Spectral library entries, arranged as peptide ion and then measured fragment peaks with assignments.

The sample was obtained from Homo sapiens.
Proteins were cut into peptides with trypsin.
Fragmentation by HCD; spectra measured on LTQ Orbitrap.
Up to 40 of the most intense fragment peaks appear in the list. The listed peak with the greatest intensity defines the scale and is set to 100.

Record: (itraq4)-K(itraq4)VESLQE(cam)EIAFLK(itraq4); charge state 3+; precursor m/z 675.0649
103.054: 13, 110.071: 14, 120.081: 29 = imm F, 129.066: 7, 129.102: 12, 145.109: 23 = tag ion, 167.093: 15, 175.119: 8,
195.076: 8, 241.082: 7, 246.194: 7, 291.215: 100 = y1, 323.213: 12 = b3++, 351.722: 10, 357.723: 11 = b4-H2O++, 366.727: 10 = b4++,
378.247: 11, 388.267: 15, 402.247: 8, 404.299: 81 = y2, 409.274: 11, 430.241: 12, 431.784: 22, 473.302: 12,
487.299: 48 = b6++, 491.332: 7, 501.281: 17, 515.809: 14, 526.840: 6, 551.367: 58 = y3, 580.332: 26 = b7++, 622.405: 88 = y4,
636.346: 8 = b8-NH3++, 644.853: 56 = b8++, 645.419: 10 = b3, 701.393: 9 = b9++, 714.442: 16 = b4-H2O, 735.488: 23 = y5, 827.525: 8 = b5-H2O, 973.592: 7 = b6
Chance of being right: 0.85